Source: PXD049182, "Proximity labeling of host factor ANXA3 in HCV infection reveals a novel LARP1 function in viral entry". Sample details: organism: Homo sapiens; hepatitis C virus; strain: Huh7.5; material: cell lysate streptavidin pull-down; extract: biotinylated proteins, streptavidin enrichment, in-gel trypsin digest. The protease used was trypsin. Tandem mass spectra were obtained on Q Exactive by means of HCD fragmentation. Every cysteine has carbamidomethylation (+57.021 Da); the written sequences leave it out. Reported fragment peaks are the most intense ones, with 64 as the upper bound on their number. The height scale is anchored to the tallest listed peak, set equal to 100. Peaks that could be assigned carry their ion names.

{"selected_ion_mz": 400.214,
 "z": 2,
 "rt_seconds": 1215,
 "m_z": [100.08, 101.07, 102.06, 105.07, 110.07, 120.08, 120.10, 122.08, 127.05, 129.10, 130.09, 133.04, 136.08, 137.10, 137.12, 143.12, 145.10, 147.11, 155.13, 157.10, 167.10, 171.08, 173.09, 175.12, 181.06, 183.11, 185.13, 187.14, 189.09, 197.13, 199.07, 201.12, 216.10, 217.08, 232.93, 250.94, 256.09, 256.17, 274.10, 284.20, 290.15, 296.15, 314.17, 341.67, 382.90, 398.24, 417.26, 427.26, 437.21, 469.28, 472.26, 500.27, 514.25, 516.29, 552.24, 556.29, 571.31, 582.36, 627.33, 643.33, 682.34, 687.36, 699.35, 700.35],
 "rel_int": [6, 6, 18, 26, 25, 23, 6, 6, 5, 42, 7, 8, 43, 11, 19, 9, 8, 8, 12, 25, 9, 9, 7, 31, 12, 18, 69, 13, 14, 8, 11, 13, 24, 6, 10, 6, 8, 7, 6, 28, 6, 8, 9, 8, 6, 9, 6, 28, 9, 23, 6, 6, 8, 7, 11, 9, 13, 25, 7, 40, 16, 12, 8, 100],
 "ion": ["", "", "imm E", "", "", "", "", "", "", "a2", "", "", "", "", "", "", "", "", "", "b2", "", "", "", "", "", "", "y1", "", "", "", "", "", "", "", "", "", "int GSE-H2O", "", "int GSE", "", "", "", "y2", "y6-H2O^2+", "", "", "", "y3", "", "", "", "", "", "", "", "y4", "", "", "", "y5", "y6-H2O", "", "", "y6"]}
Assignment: VGSEIER[+10.0083], probability 0.99
Chemical formula: C26[13C]6H56N6[15N]4O13 | Calculated mass: 798.4111 Da | Matched intensity: 38% | Backbone bonds with an ion: 6 of 6 | Protein match: Heterogeneous nuclear ribonucleoprotein M (HNRNPM, P52272) | Position in protein: 430-436 | Neutral mass: 798.413 Da | Order not shown by the fragments: none